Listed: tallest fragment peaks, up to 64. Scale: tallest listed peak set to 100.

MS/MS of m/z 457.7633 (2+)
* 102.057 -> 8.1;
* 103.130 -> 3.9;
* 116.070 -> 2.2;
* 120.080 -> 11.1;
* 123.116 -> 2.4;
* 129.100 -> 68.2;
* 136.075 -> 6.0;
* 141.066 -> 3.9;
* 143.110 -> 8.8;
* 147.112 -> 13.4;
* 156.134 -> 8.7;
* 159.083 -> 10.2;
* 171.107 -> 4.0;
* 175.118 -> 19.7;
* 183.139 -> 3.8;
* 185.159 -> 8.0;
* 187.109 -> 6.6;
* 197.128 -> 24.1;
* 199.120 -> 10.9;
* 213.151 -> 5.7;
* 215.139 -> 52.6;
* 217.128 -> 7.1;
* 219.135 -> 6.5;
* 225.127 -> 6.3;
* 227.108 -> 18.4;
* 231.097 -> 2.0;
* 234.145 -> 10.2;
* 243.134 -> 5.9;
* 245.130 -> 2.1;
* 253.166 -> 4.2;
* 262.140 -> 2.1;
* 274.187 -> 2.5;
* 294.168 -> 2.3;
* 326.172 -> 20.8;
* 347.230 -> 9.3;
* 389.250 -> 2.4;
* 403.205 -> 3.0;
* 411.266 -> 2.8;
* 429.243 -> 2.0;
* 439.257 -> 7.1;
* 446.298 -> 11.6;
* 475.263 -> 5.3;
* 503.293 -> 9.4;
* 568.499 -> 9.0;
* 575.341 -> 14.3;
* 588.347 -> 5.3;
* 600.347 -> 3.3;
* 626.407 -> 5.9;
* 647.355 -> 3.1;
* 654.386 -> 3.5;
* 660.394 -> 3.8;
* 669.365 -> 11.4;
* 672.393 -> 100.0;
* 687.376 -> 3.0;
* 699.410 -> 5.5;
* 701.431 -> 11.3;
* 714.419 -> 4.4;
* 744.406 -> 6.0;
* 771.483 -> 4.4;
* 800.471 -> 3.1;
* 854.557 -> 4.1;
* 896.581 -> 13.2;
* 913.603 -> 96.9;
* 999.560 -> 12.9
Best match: ELPEVLSK
Reliability: high, 99%
Runners-up: n/a
Elemental formula: C41H71N9O14
Theoretical neutral mass: 913.5120 Da
Mass error: -0.0 ppm
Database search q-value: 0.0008
Neutral mass: 913.512 Da
Peak identities: 672.393 = y(6) | 215.139 = a(2) | 326.172 = int. PEV | 575.341 = y(5) | 147.112 = y(1) | 446.298 = y(4) | 234.145 = y(2) | 347.230 = y(3) | 102.057 = a(1) | 439.257 = int. LPEV | 243.134 = b(2) | 654.386 = y(6)-H2O

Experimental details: The proteins were cleaved with trypsin.